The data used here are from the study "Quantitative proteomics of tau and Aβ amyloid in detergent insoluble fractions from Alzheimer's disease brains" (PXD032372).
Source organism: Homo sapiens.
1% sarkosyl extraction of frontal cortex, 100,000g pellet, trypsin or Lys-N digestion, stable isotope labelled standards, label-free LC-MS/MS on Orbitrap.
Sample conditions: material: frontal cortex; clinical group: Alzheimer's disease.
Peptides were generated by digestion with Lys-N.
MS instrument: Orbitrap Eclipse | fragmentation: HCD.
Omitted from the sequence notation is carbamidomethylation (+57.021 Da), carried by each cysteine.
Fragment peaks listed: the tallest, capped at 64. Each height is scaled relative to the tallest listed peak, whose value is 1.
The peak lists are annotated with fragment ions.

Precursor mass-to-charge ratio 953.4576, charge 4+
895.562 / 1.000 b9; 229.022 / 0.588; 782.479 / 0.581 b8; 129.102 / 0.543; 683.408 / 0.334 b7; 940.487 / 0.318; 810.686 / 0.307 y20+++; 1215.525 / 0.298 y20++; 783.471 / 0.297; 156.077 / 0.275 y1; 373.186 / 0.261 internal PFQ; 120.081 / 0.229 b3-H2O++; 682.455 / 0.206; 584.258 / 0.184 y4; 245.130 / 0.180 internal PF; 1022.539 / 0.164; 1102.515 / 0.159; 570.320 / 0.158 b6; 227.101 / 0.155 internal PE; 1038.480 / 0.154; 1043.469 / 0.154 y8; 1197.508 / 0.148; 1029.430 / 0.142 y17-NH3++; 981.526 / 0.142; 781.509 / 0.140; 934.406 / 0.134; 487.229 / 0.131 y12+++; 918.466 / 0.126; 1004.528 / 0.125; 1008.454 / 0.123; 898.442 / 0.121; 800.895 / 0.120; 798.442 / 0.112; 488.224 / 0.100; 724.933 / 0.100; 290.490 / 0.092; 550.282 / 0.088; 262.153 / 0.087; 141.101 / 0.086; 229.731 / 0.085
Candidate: KAGDVVLVIPFQNPEEQDEGWLM(ox)GVKESDWNQH (high, 90%)
Mods: oxidation on M23
Chemical formula: C169H252N44O55S
Cleavages seen: 9 of 32
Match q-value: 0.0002
Taxon: Homo sapiens